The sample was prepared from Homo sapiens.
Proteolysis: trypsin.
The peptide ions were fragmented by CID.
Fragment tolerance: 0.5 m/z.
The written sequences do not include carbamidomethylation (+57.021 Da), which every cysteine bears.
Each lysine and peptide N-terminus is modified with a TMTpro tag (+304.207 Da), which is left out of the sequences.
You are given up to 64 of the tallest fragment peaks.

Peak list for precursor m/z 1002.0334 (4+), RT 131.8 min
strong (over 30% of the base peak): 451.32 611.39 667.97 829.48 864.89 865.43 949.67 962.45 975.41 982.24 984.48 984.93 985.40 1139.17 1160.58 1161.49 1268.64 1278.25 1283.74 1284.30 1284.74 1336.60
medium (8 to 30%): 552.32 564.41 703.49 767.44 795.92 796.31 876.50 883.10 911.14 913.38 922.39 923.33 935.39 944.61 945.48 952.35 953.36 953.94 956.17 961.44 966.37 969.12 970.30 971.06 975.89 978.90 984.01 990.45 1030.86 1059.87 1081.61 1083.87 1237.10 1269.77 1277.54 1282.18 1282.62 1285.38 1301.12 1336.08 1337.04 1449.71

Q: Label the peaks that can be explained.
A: 829.48 -> y7 | 944.61 -> y8 | 1160.58 -> y10 | 864.89 -> y15^2 | 922.39 -> y16^2 | 1030.86 -> y18^2 | 1336.60 -> y24^2 | 1449.71 -> y26^2 | 611.39 -> b5^2 | 667.97 -> b6^2 | 703.49 -> b7^2 | 767.44 -> b8^2 | 795.92 -> b9^2 | 1081.61 -> b14^2 | 1139.17 -> b15^2 | 911.14 -> b19^3 | 1059.87 -> b23^3 | 1301.12 -> y23^2 or b18^2 | 1161.49 -> y10 isotope

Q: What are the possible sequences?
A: {"IKEELIAQGLLESEDRPAEDSEDEVLAELR": "99%"}

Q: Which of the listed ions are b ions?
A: b5, b6, b7, b8, b9, b14, b15, b19 and b23.

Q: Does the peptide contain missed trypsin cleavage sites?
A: 1 found, after K2.

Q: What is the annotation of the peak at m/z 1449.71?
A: m/z 1449.71 is identified as y26^2, representing the last 26 residues (LIAQGLLESEDRPAEDSEDEVLAELR), charge 2+.